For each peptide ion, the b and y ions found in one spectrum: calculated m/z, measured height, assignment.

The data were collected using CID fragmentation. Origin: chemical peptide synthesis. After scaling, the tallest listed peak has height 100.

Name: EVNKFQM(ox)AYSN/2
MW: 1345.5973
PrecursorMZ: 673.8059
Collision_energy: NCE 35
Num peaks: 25
220.09 34 y2
229.12 5 b2
343.16 6 b3
373.70 2 b6 2+
383.16 21 y3
447.21 7 b7 2+
454.19 24 y4
471.26 12 b4
482.73 8 b8 2+
502.73 3 y8 2+
559.75 25 y9 2+
564.26 24 b9 2+
601.23 37 y5
607.78 55 b10 2+
609.28 10 y10 2+
618.32 12 b5
729.29 21 y6
746.38 28 b6
876.36 32 y7
893.42 35 b7
964.46 36 b8
1004.45 9 y8
1118.49 15 y9
1127.52 100 b9
1214.55 11 b10

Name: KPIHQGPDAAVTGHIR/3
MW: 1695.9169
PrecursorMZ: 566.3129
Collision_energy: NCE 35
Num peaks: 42
175.12 3 y1
213.13 4 y3 2+
226.15 3 b2
241.65 2 y4 2+
288.20 6 y2
292.17 10 y5 2+
331.19 1 b6 2+
339.24 4 b3
341.70 10 y6 2+
377.22 4 y7 2+
379.72 2 b7 2+
412.74 6 y8 2+
425.26 10 y3
437.23 15 b8 2+
472.75 24 b9 2+
476.30 11 b4
482.28 52 y4
508.27 91 b10 2+
518.78 6 y10 2+
547.29 11 y11 2+
557.80 16 b11 2+
583.33 100 y5
604.36 6 b5
608.33 22 b12 2+
611.32 7 y12 2+
636.84 4 b13 2+
661.38 4 b6
679.85 22 y13 2+
682.40 49 y6
705.37 8 b14 2+
736.39 17 y14 2+
753.44 20 y7
761.91 12 b15 2+
784.92 37 y15 2+
824.47 13 y8
873.46 5 b8
939.50 2 y9
944.49 3 b9
1015.53 8 b10
1036.55 1 y10
1093.57 3 y11
1114.60 4 b11

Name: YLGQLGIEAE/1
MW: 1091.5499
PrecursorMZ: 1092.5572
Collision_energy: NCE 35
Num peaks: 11
462.23 5 b4
518.25 3 y5
575.32 14 b5
631.33 21 y6
632.34 14 b6
745.42 51 b7
759.39 3 y7
816.41 29 y8
874.47 68 b8
929.49 3 y9
945.50 100 b9

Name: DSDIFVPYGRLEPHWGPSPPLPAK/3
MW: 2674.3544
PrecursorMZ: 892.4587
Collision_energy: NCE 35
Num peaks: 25
315.20 3 y3
318.09 3 b3
431.18 3 b4
578.25 6 b5
593.82 1 y11 2+
622.39 3 y6
632.32 1 b11 2+
642.35 16 y12 2+
677.31 7 b6
806.48 6 y8
813.90 4 b14 2+
863.50 14 y9
869.97 3 y16 2+
906.94 4 b15 2+
935.45 7 b16 2+
951.50 3 y17 2+
1000.03 100 y18 2+
1049.58 30 y10
1123.10 34 y20 2+
1124.54 6 b20 2+
1179.64 2 y21 2+
1181.09 15 b21 2+
1265.13 1 b23 2+
1283.69 3 y12
1392.68 12 b12

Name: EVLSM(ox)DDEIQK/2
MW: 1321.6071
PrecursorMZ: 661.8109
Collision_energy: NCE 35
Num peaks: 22
229.12 6 b2
275.17 12 y2
342.20 5 b3
388.26 10 y3
429.23 2 b4
447.70 4 y7 2+
491.21 55 y8 2+
517.30 7 y4
547.76 100 y9 2+
576.27 3 b5
597.29 3 y10 2+
632.33 9 y5
691.30 1 b6
747.35 35 y6
806.32 1 b7
894.39 24 y7
935.37 4 b8
981.42 64 y8
1048.45 6 b9
1094.50 24 y9
1176.51 11 b10
1193.57 2 y10

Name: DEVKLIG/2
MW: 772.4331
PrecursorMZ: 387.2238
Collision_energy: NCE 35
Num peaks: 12
189.12 5 y2
245.08 67 b2
293.17 2 b5 2+
302.21 2 y3
329.71 1 y6 2+
344.15 14 b3
349.71 38 b6 2+
430.30 28 y4
472.24 2 b4
529.37 100 y5
585.32 22 b5
698.41 23 b6

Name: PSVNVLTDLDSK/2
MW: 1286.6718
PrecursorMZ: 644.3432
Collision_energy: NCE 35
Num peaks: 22
185.09 2 b2
234.14 18 y2
284.16 5 b3
349.17 6 y3
398.20 13 b4
462.26 26 y4
497.27 29 b5
502.77 1 y9 2+
552.30 2 y10 2+
577.28 16 y5
610.36 15 b6
678.33 45 y6
711.40 3 b7
791.41 100 y7
826.43 18 b8
890.48 26 y8
939.51 5 b9
1004.53 45 y9
1054.54 33 b10
1103.59 26 y10
1141.57 5 b11
1190.63 15 y11

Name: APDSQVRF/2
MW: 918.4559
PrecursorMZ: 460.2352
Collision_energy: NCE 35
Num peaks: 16
166.09 9 y1
169.10 4 b2
284.12 7 b3
322.19 9 y2
371.16 4 b4
376.19 1 y6 2+
377.70 31 b7 2+
421.26 14 y3
424.72 100 y7 2+
499.21 4 b5
549.31 7 y4
598.28 6 b6
636.35 13 y5
751.37 23 y6
754.38 5 b7
848.43 2 y7

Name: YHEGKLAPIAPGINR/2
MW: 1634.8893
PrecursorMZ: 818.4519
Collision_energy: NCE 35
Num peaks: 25
301.13 15 b2
430.17 17 b3
487.19 3 b4
556.32 23 y5
589.32 1 b11 2+
603.87 2 y12 2+
615.29 13 b5
627.36 13 y6
668.39 8 y13 2+
728.37 17 b6
731.40 2 b14 2+
736.92 9 y14 2+
740.44 2 y7
799.41 62 b7
837.49 100 y8
896.46 1 b8
908.53 54 y9
1009.55 9 b9
1021.62 42 y10
1080.58 20 b10
1149.71 4 y11
1206.73 17 y12
1335.77 14 y13
1347.74 1 b13
1461.78 2 b14

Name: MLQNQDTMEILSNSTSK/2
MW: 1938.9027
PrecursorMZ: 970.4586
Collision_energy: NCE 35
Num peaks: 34
335.19 3 y3
373.19 8 b3
422.22 12 y4
425.24 2 y8 2+
487.23 5 b4
536.27 15 y5
555.28 10 y10 2+
605.80 7 y11 2+
615.29 15 b5
623.30 96 y6
727.35 2 y13 2+
730.32 12 b6
736.38 100 y7
784.37 11 y14 2+
831.37 14 b7
848.40 49 y15 2+
849.47 49 y8
904.94 14 y16 2+
962.41 3 b8
978.51 29 y9
1091.45 21 b9
1109.55 34 y10
1204.53 39 b10
1210.60 39 y11
1317.62 40 b11
1325.63 63 y12
1404.65 9 b12
1453.68 16 y13
1518.69 6 b13
1567.73 40 y14
1605.72 5 b14
1695.79 3 y15
1706.77 3 b15
1793.80 2 b16

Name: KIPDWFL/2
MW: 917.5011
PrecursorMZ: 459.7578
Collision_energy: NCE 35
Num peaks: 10
132.10 6 y1
242.19 39 b2
279.17 38 y2
339.24 5 b3
394.21 46 b6 2+
454.27 4 b4
580.28 8 y4
640.35 38 b5
677.33 80 y5
787.41 100 b6